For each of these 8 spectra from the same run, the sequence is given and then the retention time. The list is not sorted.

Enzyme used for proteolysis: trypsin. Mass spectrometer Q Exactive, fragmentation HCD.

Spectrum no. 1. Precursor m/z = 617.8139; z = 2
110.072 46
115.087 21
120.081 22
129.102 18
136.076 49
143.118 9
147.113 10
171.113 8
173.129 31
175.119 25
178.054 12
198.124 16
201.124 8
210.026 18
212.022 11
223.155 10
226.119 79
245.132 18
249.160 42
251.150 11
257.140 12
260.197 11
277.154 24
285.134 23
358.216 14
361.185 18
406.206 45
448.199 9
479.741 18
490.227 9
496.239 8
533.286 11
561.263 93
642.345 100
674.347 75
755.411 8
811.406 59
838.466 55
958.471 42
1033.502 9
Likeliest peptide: LYFHIAEGER (99%)
Fragment assignments:
561.263  y5
674.347  y6
811.406  y7
136.076  Y immonium
110.072  H immonium
406.206  y7^2
958.471  y8
249.160  a2
175.119  y1
277.154  b2
285.134  int. FH
120.081  F immonium
361.185  y3
479.741  y8^2
257.140  int. FH-28
251.150  int. HI
223.155  int. HI-28
490.227  y4
448.199  int. YFH
RT (min): 40.2

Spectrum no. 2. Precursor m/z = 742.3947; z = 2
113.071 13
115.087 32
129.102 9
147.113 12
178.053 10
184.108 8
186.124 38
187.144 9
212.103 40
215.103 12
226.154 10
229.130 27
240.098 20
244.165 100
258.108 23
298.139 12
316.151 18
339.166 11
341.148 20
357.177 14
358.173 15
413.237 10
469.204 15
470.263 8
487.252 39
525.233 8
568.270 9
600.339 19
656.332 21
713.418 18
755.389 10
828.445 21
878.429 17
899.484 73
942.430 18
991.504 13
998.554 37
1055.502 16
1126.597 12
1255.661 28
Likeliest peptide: AR[Deamidated]EQVADLIGADPK (90%)
Fragment assignments:
244.165  y2
899.484  y9
212.103  b2-17
487.252  y5
998.554  y10
1255.661  y12
229.130  b2
258.108  int. EQ
828.445  y8
656.332  b6
341.148  b3-17
240.098  int. EQ-18
600.339  y6
713.418  y7
469.204  b4-17
358.173  b3
357.177  int. EQV
1126.597  y11
147.113  y1
339.166  int. EQV-18
226.154  y2-18
413.237  int. ADLI
568.270  b5-17
129.102  y1-18
RT (min): 44.7

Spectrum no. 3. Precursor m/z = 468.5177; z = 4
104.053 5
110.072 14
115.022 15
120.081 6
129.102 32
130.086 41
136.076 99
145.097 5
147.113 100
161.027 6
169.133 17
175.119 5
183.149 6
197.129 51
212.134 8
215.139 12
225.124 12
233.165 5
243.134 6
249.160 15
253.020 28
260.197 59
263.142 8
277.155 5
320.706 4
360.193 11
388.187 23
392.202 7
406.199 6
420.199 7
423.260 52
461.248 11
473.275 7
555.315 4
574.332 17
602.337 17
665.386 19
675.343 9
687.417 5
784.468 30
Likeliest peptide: PVTEKLPANHPLLTGQR (99%)
Fragment assignments:
197.129  b2
784.468  y7
602.337  y11^2
574.332  y5
169.133  a2
110.072  H immonium
461.248  y4
420.199  int. PANH
687.417  y6
175.119  y1
555.315  b5
RT (min): 34.9

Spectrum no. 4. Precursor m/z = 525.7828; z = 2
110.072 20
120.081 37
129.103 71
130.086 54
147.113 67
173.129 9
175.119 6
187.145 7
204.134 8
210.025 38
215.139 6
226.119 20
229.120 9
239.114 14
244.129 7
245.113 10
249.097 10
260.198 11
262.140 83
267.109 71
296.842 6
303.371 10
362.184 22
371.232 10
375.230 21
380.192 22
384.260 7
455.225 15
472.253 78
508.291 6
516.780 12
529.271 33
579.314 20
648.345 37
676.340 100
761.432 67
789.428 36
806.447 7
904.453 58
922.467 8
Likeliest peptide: RLSN[Deamidated]GFIDK (98%)
Fragment assignments:
676.340  b6
262.140  y2
472.253  b4
129.103  y1-18
147.113  y1
761.432  a7
904.453  b8
130.086  y1-17
120.081  F immonium
648.345  a6
789.428  b7
529.271  b5
579.314  y5
455.225  b4-17
516.780  precursor-18^2
245.113  y2-17
229.120  int. ID
244.129  y2-18
RT (min): 34.1

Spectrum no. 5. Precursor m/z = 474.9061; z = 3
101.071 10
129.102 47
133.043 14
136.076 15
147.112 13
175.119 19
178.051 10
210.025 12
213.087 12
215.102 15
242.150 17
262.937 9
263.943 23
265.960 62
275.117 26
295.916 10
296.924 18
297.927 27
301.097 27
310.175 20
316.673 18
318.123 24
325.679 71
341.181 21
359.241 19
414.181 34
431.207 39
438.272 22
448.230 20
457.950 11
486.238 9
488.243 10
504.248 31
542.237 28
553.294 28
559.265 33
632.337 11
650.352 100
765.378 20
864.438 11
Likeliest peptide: C[Carbamidomethyl]R[Deamidated]LQVDPDKYK (90%)
Fragment assignments:
650.352  y5
325.679  y5^2
129.102  y1-18
431.207  b3
414.181  b3-17
559.265  b4
504.248  int. PDKY
553.294  y4
542.237  b4-17
301.097  b2-17
318.123  b2
438.272  y3
341.181  int. PDK
765.378  y6
310.175  y2
316.673  y5-18^2
242.150  int. LQ
136.076  Y immonium
215.102  int. VD
133.043  a1
147.112  y1
213.087  int. DP
864.438  y7
632.337  y5-18
101.071  Q immonium
488.243  y8-17^2
RT (min): 35.3

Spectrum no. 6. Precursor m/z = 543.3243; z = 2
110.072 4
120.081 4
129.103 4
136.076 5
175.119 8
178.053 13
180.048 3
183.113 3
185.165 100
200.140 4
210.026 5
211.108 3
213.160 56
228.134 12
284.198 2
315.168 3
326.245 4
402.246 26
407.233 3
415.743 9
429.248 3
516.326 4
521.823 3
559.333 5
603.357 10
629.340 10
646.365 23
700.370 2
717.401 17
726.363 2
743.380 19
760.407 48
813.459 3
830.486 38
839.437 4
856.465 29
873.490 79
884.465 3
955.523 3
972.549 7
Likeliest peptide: LVLNSR[Deamidated]GGLR (90%)
Fragment assignments:
185.165  a2
873.490  y8
213.160  b2
760.407  y7
856.465  y8-17
402.246  y4
646.365  y6
743.380  y7-17
228.134  int. LN
629.340  y6-17
175.119  y1
559.333  y5
200.140  int. LN-28
326.245  b3
315.168  int. LNS
RT (min): 38.4

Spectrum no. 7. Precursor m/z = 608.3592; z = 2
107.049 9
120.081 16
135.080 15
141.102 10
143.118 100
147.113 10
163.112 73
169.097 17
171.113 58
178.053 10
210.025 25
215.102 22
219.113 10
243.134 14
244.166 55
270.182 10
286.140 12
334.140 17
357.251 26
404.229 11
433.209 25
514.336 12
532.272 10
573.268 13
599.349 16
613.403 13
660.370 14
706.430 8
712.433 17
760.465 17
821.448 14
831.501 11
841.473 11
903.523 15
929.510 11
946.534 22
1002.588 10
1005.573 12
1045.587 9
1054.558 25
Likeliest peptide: GIVDAFVR[Deamidated]IPK (90%)
Fragment assignments:
143.118  a2
171.113  b2
244.166  y2
357.251  y3
433.209  int. VDAF
946.534  y8
215.102  int. VD
760.465  y6
334.140  int. DAF
599.349  precursor-18^2
120.081  F immonium
613.403  y5
286.140  int. VDA
514.336  y4
831.501  y7
404.229  int. FVR[Deamidated]
929.510  y8-17
147.113  y1
270.182  b3
219.113  int. AF
1045.587  y9
RT (min): 55.5

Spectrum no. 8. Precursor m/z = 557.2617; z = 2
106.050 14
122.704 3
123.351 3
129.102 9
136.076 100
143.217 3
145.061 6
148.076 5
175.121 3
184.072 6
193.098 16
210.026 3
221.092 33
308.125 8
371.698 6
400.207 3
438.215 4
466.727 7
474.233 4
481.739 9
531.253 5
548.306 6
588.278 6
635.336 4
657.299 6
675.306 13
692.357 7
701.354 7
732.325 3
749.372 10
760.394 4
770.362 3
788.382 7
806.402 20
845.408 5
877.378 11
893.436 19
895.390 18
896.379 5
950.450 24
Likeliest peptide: YGSGGGSKGGSIS (99%)
Fragment assignments:
136.076  Y immonium
221.092  b2
950.450  y12
806.402  y10
893.436  y11
895.390  b11
193.098  a2
106.050  y1
877.378  b11-18
749.372  y9
308.125  b3
788.382  y10-18
466.727  y12-18^2
692.357  y8
145.061  int. GS
548.306  y6
635.336  y7
438.215  y11-18^2
RT (min): 25.9